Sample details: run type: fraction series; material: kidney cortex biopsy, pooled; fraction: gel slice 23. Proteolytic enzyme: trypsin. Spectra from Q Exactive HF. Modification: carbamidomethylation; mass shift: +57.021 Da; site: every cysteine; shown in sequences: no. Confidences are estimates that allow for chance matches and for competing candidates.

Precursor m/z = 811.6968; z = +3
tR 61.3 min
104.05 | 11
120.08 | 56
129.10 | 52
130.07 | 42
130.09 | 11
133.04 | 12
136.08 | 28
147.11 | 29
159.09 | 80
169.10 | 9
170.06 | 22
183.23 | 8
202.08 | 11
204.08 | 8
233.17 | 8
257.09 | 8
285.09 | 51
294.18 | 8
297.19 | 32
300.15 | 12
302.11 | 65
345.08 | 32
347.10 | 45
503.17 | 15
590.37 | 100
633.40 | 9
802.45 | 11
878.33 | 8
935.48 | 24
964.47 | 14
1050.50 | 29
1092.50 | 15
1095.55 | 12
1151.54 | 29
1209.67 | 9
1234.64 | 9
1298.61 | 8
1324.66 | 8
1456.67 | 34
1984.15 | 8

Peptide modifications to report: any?
Modifications to report: none.

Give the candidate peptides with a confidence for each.
WDVCADMVGTFTDTEDPAKFK
Estimated confidence: secure
Alternative assignments: none in contention

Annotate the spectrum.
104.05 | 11 M immonium
120.08 | 56 F immonium
129.10 | 52 y1-H2O
130.07 | 42 unknown
130.09 | 11 y1-NH3
133.04 | 12 C(cam) immonium
136.08 | 28 unknown
147.11 | 29 y1
159.09 | 80 W immonium
169.10 | 9 int. PA
170.06 | 22 unknown
183.23 | 8 unknown
202.08 | 11 unknown
204.08 | 8 unknown
233.17 | 8 unknown
257.09 | 8 unknown
285.09 | 51 unknown
294.18 | 8 y2
297.19 | 32 int. PAK
300.15 | 12 unknown
302.11 | 65 b2
345.08 | 32 unknown
347.10 | 45 int. CAD
503.17 | 15 unknown
590.37 | 100 y5
633.40 | 9 unknown
802.45 | 11 unknown
878.33 | 8 b7
935.48 | 24 y8
964.47 | 14 unknown
1050.50 | 29 y9
1092.50 | 15 unknown
1095.55 | 12 unknown
1151.54 | 29 y10
1209.67 | 9 unknown
1234.64 | 9 unknown
1298.61 | 8 y11
1324.66 | 8 unknown
1456.67 | 34 y13
1984.15 | 8 unknown

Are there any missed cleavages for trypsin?
Cleavage was missed after K19, for a total of 1.

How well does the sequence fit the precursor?
theoretical_mz=811.6961; error=+0.9 ppm.

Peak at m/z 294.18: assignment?
Ion: y2. m/z: 294.18. Corresponds to the last 2 residues (FK), charge 1+.